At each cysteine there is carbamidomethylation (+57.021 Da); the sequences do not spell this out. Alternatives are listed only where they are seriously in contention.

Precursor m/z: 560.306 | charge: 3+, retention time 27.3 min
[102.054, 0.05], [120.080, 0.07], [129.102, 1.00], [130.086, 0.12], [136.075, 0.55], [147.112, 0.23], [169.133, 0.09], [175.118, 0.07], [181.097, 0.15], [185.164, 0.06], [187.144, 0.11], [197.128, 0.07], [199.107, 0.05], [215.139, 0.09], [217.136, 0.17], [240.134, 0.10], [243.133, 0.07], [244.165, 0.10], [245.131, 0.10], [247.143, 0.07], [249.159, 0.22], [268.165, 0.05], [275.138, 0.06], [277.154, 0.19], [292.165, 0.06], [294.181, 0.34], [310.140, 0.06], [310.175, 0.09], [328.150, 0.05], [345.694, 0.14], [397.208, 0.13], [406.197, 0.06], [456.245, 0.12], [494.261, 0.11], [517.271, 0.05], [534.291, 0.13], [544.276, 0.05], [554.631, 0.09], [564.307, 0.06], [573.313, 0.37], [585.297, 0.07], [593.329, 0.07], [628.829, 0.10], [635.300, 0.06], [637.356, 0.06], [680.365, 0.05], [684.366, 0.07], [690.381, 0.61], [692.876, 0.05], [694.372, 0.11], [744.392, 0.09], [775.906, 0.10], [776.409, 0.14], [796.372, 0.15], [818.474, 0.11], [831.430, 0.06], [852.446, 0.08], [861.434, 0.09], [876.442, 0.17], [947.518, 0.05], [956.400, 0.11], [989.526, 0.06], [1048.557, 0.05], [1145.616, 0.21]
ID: KYLEPTEKPVAEFK (confidence 0.99)
Mods: none
Calculated mass: 1677.8978 Da
Bond coverage: 11 of 13
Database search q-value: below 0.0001
Precursor neutral mass: 1677.896 Da
Residues the ladder does not order: L3-E4, A11-E12
What each peak is: {"147.112": "y1", "294.181": "y2", "494.261": "y4", "593.329": "y5", "690.381": "y6", "345.694": "y6(2+)", "818.474": "y7", "947.518": "y8", "1048.557": "y9", "1145.616": "y10", "573.313": "y10(2+)", "694.372": "y12(2+)", "775.906": "y13(2+)", "292.165": "b2", "534.291": "b4", "861.434": "b7", "989.526": "b8", "129.102": "y1-18", "130.086": "y1-17", "277.154": "y2-17", "406.197": "y3-17", "564.307": "y10-18(2+)", "628.829": "y11-18(2+)", "275.138": "b2-17", "684.366": "b12-18(2+)", "554.631": "precursor-17(3+)", "169.133": "int. PV-28", "181.097": "int. PT-18", "197.128": "int. PV", "199.107": "int. PT", "215.139": "int. LE-28", "243.133": "int. LE", "268.165": "int. PVA", "310.140": "int. EPT-18", "328.150": "int. EPT", "397.208": "int. PVAE", "456.245": "int. PTEK", "544.276": "int. PVAEF", "102.054": "Imm-E", "120.080": "Imm-F", "136.075": "Imm-Y", "776.409": "y13(2+) 13C"}

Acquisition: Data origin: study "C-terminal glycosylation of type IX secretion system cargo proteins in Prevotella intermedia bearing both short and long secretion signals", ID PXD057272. The sample is from Prevotella intermedia ATCC 25611 = DSM 20706. Experimental condition: strain: ATCC 25611; medium: brain-heart infusion and tryptic soy broth with hemin, vitamin K and cysteine; time: 24 h growth. The peptides come from proteins digested with trypsin. MS instrument: Orbitrap Fusion Lumos.